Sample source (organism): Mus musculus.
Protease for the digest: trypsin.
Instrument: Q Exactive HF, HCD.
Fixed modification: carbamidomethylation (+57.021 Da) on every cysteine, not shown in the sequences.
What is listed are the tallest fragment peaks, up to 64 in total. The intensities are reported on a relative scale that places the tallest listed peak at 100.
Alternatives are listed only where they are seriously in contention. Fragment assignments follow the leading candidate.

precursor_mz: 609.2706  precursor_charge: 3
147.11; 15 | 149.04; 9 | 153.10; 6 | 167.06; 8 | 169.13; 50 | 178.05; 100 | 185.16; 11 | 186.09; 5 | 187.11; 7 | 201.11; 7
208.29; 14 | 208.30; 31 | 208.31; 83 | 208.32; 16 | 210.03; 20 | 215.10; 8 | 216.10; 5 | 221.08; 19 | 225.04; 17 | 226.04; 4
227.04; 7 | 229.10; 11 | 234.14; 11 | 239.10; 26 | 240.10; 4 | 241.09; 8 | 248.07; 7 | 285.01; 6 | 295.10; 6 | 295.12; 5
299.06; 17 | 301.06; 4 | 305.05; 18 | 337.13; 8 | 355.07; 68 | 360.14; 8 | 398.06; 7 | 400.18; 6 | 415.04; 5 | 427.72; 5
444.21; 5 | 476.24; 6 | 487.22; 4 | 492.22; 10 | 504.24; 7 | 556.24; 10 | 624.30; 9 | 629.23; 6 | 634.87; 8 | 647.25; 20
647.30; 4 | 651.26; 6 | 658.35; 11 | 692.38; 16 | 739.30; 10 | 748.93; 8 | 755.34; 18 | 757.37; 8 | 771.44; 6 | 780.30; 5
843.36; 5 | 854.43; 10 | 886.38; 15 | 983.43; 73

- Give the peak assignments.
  [(983.43, "y8"), (647.25, "b6"), (755.34, "y6"), (886.38, "y7"), (147.11, "y1"), (492.22, "y8^2"), (624.30, "y5"), (215.10, "b2"), (360.14, "internal PMM"), (187.11, "a2"), (651.26, "internal PMMYQ"), (400.18, "b4"), (629.23, "b6-H2O"), (780.30, "internal PMMYQE"), (444.21, "y4-NH3"), (843.36, "b8"), (487.22, "b5")]

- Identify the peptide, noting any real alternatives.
  * VDGQSCPVPMMYQEGK: near certain, 99%

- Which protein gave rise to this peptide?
  Antithrombin-III (Serpinc1, P32261), residues 275 to 290.

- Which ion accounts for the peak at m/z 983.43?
  m/z 983.43 corresponds to y8, i.e. the last 8 residues (PMMYQEGK), charge 1+.